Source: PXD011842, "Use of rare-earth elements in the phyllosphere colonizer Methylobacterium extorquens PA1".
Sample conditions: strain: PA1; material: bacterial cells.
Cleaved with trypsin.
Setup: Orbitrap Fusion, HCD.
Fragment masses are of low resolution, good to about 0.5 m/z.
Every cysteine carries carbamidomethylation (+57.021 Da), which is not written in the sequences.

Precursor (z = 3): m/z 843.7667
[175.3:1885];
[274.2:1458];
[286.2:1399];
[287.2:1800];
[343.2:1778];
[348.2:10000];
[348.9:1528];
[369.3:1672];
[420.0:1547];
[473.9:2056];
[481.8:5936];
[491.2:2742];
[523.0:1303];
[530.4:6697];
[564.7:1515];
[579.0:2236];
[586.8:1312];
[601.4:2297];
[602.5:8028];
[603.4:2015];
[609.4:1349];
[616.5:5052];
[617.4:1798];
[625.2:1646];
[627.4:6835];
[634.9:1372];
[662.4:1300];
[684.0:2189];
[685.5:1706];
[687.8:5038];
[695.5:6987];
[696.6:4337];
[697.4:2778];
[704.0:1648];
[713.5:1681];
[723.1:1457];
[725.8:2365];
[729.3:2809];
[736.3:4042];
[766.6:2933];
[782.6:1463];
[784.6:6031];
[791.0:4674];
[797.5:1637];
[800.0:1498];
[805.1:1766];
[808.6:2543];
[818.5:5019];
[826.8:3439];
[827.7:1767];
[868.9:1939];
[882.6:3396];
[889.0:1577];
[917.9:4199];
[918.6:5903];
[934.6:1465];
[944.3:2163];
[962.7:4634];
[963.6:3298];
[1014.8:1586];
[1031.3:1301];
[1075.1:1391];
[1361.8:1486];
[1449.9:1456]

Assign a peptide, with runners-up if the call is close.
  IEHRPEEAPPPPVEGQAPPASPAR (prob. 99%)

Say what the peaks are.
175.3 y1, 343.2 y3, 481.8 b8++, 530.4 b9++, 579.0 b10++, 616.5 b5-NH3, 617.4 b5-NH3 13C, 627.4 b11++, 687.8 y14++, 695.5 y7, 725.8 b13++, 736.3 y15++, 766.6 y8, 784.6 y16++, 818.5 b15++, 882.6 b16++, 917.9 b17++, 934.6 y10-NH3 or a8, 962.7 b8, 963.6 b8 13C, 1449.9 b13

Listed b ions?
b8, b9, b10, b11, b13, b15, b16 and b17.

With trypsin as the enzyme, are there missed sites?
No missed sites.